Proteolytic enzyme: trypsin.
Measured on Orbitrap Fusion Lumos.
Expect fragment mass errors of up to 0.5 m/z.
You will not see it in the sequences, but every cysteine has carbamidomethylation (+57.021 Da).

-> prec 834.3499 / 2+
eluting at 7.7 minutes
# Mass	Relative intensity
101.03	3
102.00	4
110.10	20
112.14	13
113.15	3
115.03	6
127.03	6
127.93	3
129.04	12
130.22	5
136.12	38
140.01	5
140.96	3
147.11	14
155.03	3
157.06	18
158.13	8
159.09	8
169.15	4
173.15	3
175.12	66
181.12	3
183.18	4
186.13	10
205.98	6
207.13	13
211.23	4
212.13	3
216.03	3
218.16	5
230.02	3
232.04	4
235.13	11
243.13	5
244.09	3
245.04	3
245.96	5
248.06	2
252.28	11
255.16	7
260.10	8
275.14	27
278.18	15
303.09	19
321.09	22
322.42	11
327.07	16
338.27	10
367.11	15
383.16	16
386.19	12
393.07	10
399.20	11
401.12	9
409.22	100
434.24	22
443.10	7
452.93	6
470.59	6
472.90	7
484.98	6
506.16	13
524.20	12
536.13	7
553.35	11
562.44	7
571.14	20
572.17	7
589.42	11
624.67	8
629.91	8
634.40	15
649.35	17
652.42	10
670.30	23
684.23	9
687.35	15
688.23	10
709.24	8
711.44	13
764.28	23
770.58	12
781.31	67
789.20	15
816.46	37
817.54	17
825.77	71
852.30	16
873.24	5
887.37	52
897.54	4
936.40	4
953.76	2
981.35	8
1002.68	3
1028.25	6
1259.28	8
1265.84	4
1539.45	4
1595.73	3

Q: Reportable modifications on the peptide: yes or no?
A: None.

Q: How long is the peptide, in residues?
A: 12 residues.

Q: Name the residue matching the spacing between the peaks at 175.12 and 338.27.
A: Delta = 163.15; match: tyrosine (Y) (residue mass 163.06).

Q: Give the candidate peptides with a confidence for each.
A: RYWCDAEYDAYR
Reliability: 99%

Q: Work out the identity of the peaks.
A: 129.04 a1, 136.12 imm(Y), 157.06 y1-H2O, 159.09 imm(W), 175.12 y1, 303.09 b2-NH3, 321.09 y2-NH3, 338.27 y2, 409.22 y3, 506.16 b3, 524.20 y4, 649.35 b4-NH3, 670.30 y5-NH3, 687.35 y5, 764.28 b5-NH3, 781.31 b5, 816.46 y6, 817.54 y6 13C, 825.77 precursor-H2O^2, 852.30 b6, 887.37 y7, 981.35 b7